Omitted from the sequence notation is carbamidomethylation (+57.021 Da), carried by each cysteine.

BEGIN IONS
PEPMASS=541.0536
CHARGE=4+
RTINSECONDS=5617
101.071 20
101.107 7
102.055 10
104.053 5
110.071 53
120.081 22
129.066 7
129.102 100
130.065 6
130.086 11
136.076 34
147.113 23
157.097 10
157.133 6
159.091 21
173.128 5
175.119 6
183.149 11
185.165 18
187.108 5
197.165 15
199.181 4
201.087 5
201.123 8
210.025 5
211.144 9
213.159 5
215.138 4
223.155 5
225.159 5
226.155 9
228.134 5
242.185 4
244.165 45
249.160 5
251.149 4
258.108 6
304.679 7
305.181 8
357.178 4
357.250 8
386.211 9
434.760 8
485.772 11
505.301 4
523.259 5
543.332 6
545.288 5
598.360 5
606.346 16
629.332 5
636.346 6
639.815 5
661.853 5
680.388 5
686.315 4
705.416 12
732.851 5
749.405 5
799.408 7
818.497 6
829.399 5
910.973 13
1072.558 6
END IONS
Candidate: KIVGAEIQHITYQHWLPK
ID confidence: 99%
Calculated mass: 2160.1844 Da
Intensity explained: 58%
Bond coverage: 10 of 17
Protein match: Peroxidasin homolog (PXDN, Q92626)
Position in protein: 1020-1037
Organism: Homo sapiens
Stretches of unproven order: K1-I2, G4-E6, I7-Q8, H9-I10, T11-Q13
What each peak is: {"129.102": "y(1)-H2O", "110.071": "imm H", "244.165": "y(2)", "136.076": "imm Y", "147.113": "y(1)", "159.091": "imm W", "101.071": "imm Q", "910.973": "y(15)²⁺", "130.086": "y(1)-NH3", "102.055": "imm E", "226.155": "b(5)-H2O²⁺", "357.250": "y(3)", "101.107": "a(1)", "1072.558": "y(8)", "258.108": "internal GAE", "543.332": "y(4)", "598.360": "b(6)", "680.388": "y(5)", "661.853": "y(10)²⁺", "225.159": "b(2)-NH3", "228.134": "internal VGA", "242.185": "b(2)", "357.178": "internal VGAE"}

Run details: Organism(s): Homo sapiens. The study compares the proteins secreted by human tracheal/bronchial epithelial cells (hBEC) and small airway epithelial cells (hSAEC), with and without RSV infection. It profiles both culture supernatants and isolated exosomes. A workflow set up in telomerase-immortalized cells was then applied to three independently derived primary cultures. Proteins were digested with trypsin. Tandem mass spectra were obtained by HCD.